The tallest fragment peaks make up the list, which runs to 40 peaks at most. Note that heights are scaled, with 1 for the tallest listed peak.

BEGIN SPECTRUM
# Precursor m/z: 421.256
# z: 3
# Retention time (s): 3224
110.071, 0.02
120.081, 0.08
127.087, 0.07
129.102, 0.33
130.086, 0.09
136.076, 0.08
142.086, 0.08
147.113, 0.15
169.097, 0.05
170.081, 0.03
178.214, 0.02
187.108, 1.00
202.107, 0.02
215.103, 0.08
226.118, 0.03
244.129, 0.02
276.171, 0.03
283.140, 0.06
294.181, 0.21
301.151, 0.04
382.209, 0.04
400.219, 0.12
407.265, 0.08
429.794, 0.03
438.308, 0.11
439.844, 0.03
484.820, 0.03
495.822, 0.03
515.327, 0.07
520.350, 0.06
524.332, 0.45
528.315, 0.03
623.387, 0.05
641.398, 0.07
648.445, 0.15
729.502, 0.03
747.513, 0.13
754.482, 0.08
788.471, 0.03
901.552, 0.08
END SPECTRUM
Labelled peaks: 147.113 = y1+ +K; 294.181 = y2+ +F; 407.265 = y3+ +I; 520.350 = y4+ +I; 648.445 = y5+ +K; 747.513 = y6+ +V; 438.308 = y7++ +K; 495.822 = y8++ +D; 524.332 = y9++ +G; 215.103 = b2+ +DV; 129.102 = y1-H2O+; 130.086 = y1-NH3+; 276.171 = y2-H2O+; 429.794 = y7-NH3++; 515.327 = y9-H2O++; 187.108 = a2+; 244.129 = a3+; 301.151 = int. GDK; 400.219 = int. VGDK; 120.081 = F immonium
First choice: DVGDKVKIIFK
Confidence in the match: confident
Also possible: none close
Modified residues: none; Calculated mass: 1260.7442 Da; Share of listed intensity explained: 78%; Bonds covered: 9 of 10; Source protein: Ceruloplasmin (CP, P00450); Residues: 815-825; Residues whose order the peaks leave open: D1-V2

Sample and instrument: The sample was prepared from Homo sapiens. The sample: extract: HLA-I bound peptides (immunoprecipitation). Protease digestion: not performed. Fragmentation by HCD; spectra measured on Orbitrap Fusion Lumos.